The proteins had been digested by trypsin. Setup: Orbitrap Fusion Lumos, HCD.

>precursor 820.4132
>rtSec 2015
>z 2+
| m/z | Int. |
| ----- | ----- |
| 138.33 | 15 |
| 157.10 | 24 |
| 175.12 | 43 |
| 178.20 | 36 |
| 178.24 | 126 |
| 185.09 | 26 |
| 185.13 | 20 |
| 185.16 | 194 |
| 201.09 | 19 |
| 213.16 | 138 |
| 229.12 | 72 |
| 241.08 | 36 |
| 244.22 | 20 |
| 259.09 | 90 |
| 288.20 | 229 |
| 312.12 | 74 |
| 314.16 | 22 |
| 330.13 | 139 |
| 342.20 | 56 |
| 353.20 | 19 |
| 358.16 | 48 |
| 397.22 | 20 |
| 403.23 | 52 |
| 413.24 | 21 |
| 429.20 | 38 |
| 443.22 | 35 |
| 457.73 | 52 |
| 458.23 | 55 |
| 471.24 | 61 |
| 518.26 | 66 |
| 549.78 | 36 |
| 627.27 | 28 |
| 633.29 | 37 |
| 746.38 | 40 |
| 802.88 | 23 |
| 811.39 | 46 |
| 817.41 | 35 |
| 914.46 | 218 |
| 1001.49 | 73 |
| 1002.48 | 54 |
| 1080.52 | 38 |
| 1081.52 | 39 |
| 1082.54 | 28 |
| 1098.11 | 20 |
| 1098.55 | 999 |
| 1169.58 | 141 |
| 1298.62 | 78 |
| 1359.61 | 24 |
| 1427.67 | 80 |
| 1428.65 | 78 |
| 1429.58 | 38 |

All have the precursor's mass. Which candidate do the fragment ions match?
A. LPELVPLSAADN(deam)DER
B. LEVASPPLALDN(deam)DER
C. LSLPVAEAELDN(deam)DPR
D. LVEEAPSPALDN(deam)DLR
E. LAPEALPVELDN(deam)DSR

D, namely LVEEAPSPALDN(deam)DLR. b and y ions matched in the spectrum: 1 for A, 4 for B, 1 for C, 18 for D and 1 for E.

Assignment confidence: 99%
Ion assignments: 157.10 (internal-PS-28) | 175.12 (y1) | 185.09 (internal-PS) | 185.16 (a2) | 201.09 (internal-EA) | 213.16 (b2) | 229.12 (internal-VE) | 241.08 (internal-EE-18) | 259.09 (internal-EE) | 288.20 (y2) | 312.12 (internal-EEA-18) | 330.13 (internal-EEA) | 342.20 (b3) | 358.16 (internal-VEE) | 403.23 (y3) | 457.73 (y8(2+)) | 458.23 (y8(2+)+i) | 471.24 (b4) | 518.26 (y4) | 549.78 (y10(2+)) | 633.29 (y5) | 746.38 (y6) | 817.41 (y7) | 914.46 (y8) | 1001.49 (y9) | 1080.52 (y10-18) | 1081.52 (y10-17) | 1098.55 (y10) | 1169.58 (y11) | 1298.62 (y12) | 1427.67 (y13)